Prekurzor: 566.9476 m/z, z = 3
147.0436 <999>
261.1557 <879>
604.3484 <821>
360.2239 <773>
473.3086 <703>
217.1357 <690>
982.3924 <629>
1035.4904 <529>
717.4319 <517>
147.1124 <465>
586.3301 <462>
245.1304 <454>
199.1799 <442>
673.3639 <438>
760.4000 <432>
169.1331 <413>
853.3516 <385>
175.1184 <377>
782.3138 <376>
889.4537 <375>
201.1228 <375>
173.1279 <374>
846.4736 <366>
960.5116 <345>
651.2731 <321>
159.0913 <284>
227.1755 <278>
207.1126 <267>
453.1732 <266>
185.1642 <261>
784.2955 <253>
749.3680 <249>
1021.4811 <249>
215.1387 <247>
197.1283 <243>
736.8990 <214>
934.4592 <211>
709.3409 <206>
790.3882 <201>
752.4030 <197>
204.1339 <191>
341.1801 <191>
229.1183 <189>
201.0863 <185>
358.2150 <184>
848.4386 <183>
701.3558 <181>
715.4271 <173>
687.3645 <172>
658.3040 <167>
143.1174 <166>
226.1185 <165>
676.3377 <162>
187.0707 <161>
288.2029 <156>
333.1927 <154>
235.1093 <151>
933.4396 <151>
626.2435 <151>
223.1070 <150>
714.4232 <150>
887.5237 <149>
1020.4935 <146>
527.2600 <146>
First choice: TPHAEDMAELMIVGGK
Est. probability: 99%
Formula: C72H119N19O24S2 | Monoisotopic mass: 1697.8117 Da | Protein match: Cadherin-13 (CDH13, A0A6J2F1I7) | Residues: 100-115 | Neutral mass: 1697.821 Da | Residues whose order the peaks leave open: T1-D6
Fragment ions:
147.0436 <999> (none)
261.1557 <879> (y3+)
604.3484 <821> (y6+)
360.2239 <773> (y4+)
473.3086 <703> (y5+)
217.1357 <690> (none)
982.3924 <629> (b9+)
1035.4904 <529> (none)
717.4319 <517> (y7+)
147.1124 <465> (y1+)
586.3301 <462> (none)
245.1304 <454> (none)
199.1799 <442> (none)
673.3639 <438> (none)
760.4000 <432> (none)
169.1331 <413> (none)
853.3516 <385> (b8+)
175.1184 <377> (none)
782.3138 <376> (b7+)
889.4537 <375> (none)
201.1228 <375> (none)
173.1279 <374> (none)
846.4736 <366> (y8+)
960.5116 <345> (none)
651.2731 <321> (b6+)
159.0913 <284> (none)
227.1755 <278> (none)
207.1126 <267> (none)
453.1732 <266> (int. HAED)
185.1642 <261> (none)
784.2955 <253> (none)
749.3680 <249> (none)
1021.4811 <249> (none)
215.1387 <247> (none)
197.1283 <243> (none)
736.8990 <214> (none)
934.4592 <211> (none)
709.3409 <206> (none)
790.3882 <201> (y15-H2O++)
752.4030 <197> (none)
204.1339 <191> (y2+)
341.1801 <191> (none)
229.1183 <189> (none)
201.0863 <185> (none)
358.2150 <184> (int. LMI)
848.4386 <183> (none)
701.3558 <181> (none)
715.4271 <173> (none)
687.3645 <172> (none)
658.3040 <167> (none)
143.1174 <166> (none)
226.1185 <165> (none)
676.3377 <162> (none)
187.0707 <161> (none)
288.2029 <156> (none)
333.1927 <154> (none)
235.1093 <151> (none)
933.4396 <151> (none)
626.2435 <151> (none)
223.1070 <150> (none)
714.4232 <150> (none)
887.5237 <149> (none)
1020.4935 <146> (none)
527.2600 <146> (none)

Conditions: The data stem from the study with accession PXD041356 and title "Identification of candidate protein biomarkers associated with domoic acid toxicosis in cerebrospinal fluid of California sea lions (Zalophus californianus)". The biological source of the sample is Zalophus californianus. The sample: material: cerebrospinal fluid; setting: stranded animals in rehabilitation, collected post-mortem. The proteins had been digested by trypsin. These spectra were measured on Orbitrap Fusion Lumos.